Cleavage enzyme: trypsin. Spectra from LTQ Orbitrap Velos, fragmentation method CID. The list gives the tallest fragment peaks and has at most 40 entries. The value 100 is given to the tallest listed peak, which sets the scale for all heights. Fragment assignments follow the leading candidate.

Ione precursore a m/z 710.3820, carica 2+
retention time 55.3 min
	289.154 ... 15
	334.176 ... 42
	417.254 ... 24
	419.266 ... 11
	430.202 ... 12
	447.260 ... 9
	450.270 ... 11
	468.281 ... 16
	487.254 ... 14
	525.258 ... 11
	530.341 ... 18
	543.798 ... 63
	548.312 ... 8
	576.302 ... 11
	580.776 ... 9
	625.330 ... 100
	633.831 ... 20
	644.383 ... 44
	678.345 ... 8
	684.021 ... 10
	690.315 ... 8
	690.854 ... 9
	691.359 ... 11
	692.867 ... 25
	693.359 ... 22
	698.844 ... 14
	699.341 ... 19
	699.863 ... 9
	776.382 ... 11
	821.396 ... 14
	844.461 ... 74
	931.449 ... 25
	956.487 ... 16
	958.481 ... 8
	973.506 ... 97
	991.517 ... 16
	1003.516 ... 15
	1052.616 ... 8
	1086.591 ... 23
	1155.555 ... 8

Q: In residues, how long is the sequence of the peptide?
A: 12 residues long.

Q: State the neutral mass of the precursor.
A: 1418.749 Da, from (m/z − 1.00728) × 2.

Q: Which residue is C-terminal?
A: Arginine, symbol R.

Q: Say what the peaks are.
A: 334.176 (b3) | 417.254 (y3) | 419.266 (a4) | 447.260 (b4) | 487.254 (y8++) | 530.341 (y4) | 543.798 (y9++) | 576.302 (b5) | 625.330 (y10++) | 644.383 (y5) | 776.382 (b7) | 844.461 (y7) | 956.487 (y8-NH3) | 973.506 (y8) | 1003.516 (b9) | 1086.591 (y9)

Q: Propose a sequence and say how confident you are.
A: GLYIEEANINKR (confident, 99%)

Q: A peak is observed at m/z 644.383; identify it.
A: Peak at m/z 644.383, assigned y5: the last 5 residues (NINKR), charge 1+.